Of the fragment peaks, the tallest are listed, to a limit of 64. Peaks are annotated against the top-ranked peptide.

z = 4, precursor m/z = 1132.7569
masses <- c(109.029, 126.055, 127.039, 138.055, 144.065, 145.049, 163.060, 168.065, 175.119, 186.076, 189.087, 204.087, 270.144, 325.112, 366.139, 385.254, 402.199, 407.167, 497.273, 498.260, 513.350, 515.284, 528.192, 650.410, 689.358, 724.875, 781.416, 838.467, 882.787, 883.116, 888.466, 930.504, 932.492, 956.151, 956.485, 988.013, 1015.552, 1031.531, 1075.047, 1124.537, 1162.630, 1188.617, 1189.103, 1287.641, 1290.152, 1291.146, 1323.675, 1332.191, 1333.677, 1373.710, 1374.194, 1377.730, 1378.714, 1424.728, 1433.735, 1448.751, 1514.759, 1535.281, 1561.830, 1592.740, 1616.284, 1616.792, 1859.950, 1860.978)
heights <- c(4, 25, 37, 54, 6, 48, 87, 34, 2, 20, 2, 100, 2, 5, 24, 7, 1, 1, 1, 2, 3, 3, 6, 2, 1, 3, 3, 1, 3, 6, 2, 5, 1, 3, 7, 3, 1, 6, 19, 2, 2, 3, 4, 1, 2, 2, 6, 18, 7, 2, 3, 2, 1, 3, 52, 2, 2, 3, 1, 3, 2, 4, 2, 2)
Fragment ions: 175.119 [y(1) +R], 385.254 [y(3) +PL], 513.350 [y(4) +K], 650.410 [y(5) +H], 1015.552 [y(8) +MAY], 1162.630 [y(9) +F], 1448.751 [y(12) +ASQ], 724.875 [y(12) 2+], 1561.830 [y(13) +I], 781.416 [y(13) 2+], 930.504 [y(16) 2+ +GQI], 988.013 [y(17) 2+ +D], 1031.531 [y(18) 2+ +S], 1075.047 [y(19) 2+ +S], 1188.617 [y(21) 2+ +NL], 189.087 [b(2) +TS], 402.199 [b(4) +VN], 515.284 [b(5) +L], 1373.710 [b(14)], 270.144 [b(3)-H2O], 497.273 [b(5)-H2O], 498.260 [b(5)-NH3], 138.055 [oxonium HexNAc fragment], 144.065 [oxonium HexNAc fragment], 168.065 [oxonium HexNAc-2H2O], 186.076 [oxonium HexNAc-H2O], 204.087 [oxonium HexNAc], 366.139 [oxonium HexHexNAc], 528.192 [oxonium Hex2HexNAc], 888.466 [Y0 3+], 956.151 [Y1 3+], 1332.191 [Y0 2+], 1433.735 [Y1 2+], 1535.281 [Y2 2+], 1616.284 [Y3 2+], 956.485 [Y1 3+ isotope], 1616.792 [Y3 2+ isotope]
Top candidate: TSVN(+1864.63)LSSDGQIIASQFMAYHKPLR
Confidence in the match: fairly confident
Lower-ranked matches: none close
Molecular formula: C187H303N35O91S
Bonds covered: 16 of 23
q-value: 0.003
Protein's organism: Mus musculus
Precursor neutral mass: 4526.998 Da
Residues whose order the peaks leave open: T1-S2, G9-I11, A13-S14, M17-Y19, P22-L23

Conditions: The material is from Mus musculus. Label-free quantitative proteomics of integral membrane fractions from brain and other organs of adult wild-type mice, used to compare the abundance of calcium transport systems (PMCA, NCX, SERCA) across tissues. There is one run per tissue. Sample conditions: genotype: wild type; material: intestine; extract: integral membrane fraction (carbonate-extracted); time: adult. Digested with trypsin.